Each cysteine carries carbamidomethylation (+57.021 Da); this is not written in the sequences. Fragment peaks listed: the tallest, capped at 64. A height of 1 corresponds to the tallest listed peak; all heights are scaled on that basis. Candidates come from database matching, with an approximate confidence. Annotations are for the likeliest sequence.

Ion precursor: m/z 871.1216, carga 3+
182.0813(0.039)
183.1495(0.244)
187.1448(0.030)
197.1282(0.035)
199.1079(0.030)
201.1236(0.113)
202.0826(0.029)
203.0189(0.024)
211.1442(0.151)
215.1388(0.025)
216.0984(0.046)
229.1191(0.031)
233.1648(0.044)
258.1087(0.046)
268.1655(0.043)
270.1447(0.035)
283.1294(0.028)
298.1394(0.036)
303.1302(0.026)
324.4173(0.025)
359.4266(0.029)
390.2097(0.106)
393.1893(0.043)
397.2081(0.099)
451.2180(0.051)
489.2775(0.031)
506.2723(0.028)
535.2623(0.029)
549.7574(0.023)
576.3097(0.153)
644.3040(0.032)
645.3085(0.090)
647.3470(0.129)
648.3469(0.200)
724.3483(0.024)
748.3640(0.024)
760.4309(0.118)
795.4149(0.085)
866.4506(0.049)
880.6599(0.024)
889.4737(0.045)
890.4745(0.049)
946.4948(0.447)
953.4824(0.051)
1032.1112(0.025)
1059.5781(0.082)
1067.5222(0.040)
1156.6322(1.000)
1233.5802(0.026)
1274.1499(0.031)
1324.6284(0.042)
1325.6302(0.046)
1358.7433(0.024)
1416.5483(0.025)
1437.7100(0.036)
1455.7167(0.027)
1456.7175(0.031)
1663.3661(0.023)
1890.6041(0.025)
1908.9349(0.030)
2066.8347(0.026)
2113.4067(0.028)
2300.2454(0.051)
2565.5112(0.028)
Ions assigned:
mz,ion
1156.6322,y11
946.4948,y9
183.1495,LP-CO internal
648.3469,b7
576.3097,y5
211.1442,LP internal
647.3470,y6
760.4309,y7
201.1236,SL internal
390.2097,y3
397.2081,PIGE internal
795.4149,b8
1059.5781,y10
953.4824,b10
890.4745,y8 isotope
866.4506,b9
1325.6302,b14-H2O isotope
216.0984,NT internal
889.4737,y8
393.1893,APSH internal
268.1655,PIG internal
1324.6284,b14-H2O
1067.5222,b11
1437.7100,b15-H2O
1456.7175,b15 isotope
489.2775,y4
535.2623,b6
202.0826,SN internal
506.2723,PSHAI internal
1455.7167,b15
303.1302,SNT internal
Proposed sequence: AAPSHAIFASNTSSLPIGEIASVTNR
P(correct): 99%
Elemental formula: C113H183N33O38; Theoretical neutral mass: 2610.3402 Da; Error: +1.1 ppm; Share of listed intensity explained: 77%; Bonds covered: 15 of 25; Precursor neutral mass: 2610.343 Da; Residues the ladder does not order: A1-A6, T12-L15, T24-R26

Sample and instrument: Cleaved with trypsin. The mass spectrometer was Q Exactive.